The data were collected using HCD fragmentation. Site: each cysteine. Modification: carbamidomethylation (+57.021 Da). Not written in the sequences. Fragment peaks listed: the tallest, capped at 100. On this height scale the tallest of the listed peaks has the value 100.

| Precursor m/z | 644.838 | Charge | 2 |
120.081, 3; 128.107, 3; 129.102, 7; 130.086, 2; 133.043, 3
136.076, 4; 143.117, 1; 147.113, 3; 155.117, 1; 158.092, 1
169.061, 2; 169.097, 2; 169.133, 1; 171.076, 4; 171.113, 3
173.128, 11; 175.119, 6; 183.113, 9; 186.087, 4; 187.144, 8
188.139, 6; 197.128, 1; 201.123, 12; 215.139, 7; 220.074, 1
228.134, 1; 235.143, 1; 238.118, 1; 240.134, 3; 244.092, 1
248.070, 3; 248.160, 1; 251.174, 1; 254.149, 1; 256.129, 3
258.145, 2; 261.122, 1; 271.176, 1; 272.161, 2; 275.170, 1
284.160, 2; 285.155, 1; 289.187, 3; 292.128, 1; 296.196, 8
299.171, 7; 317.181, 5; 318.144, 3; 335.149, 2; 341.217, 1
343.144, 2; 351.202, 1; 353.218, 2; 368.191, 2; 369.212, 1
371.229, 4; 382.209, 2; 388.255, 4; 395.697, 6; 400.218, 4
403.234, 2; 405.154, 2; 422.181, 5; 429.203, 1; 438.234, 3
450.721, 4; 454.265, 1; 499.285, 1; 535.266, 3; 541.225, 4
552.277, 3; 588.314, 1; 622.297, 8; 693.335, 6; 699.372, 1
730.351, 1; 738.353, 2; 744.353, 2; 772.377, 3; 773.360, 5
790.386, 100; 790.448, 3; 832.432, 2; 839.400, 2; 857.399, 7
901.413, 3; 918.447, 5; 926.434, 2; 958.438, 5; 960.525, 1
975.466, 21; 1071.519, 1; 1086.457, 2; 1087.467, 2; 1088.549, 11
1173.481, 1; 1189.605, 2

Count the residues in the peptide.
Peptide length = 12 residues.

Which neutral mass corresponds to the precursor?
Using (m/z − 1.00728) × 2, the mass is 1287.661 Da.

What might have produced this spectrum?
  VTLGQPASISCR (almost certain, 99%)

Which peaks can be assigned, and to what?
[(175.119, "y(1)"), (335.149, "y(2)"), (422.181, "y(3)"), (535.266, "y(4)"), (622.297, "y(5)"), (693.335, "y(6)"), (790.386, "y(7)"), (395.697, "y(7)²⁺"), (918.447, "y(8)"), (975.466, "y(9)"), (1088.549, "y(10)"), (1189.605, "y(11)"), (201.123, "b(2)"), (371.229, "b(4)"), (499.285, "b(5)"), (158.092, "y(1)-NH3"), (405.154, "y(3)-NH3"), (772.377, "y(7)-H2O"), (773.360, "y(7)-NH3"), (901.413, "y(8)-NH3"), (450.721, "y(8)-H2O²⁺"), (958.438, "y(9)-NH3"), (1071.519, "y(10)-NH3"), (183.113, "b(2)-H2O"), (296.196, "b(3)-H2O"), (353.218, "b(4)-H2O"), (173.128, "a(2)"), (143.117, "internal LG-CO"), (169.097, "internal PA"), (171.113, "internal LG"), (186.087, "internal GQ"), (187.144, "internal TL-CO"), (197.128, "internal TL-H2O"), (215.139, "internal TL"), (220.074, "internal SC-CO"), (238.118, "internal PAS-H2O"), (248.070, "internal SC"), (254.149, "internal TLG-H2O"), (256.129, "internal PAS"), (272.161, "internal TLG"), (299.171, "internal LGQ"), (369.212, "internal PASI"), (400.218, "internal TLGQ"), (133.043, "Imm-C(cam)")]

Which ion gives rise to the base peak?
For m/z 790.386, the assignment is y(7): the last 7 residues (PASISCR), charge 1+.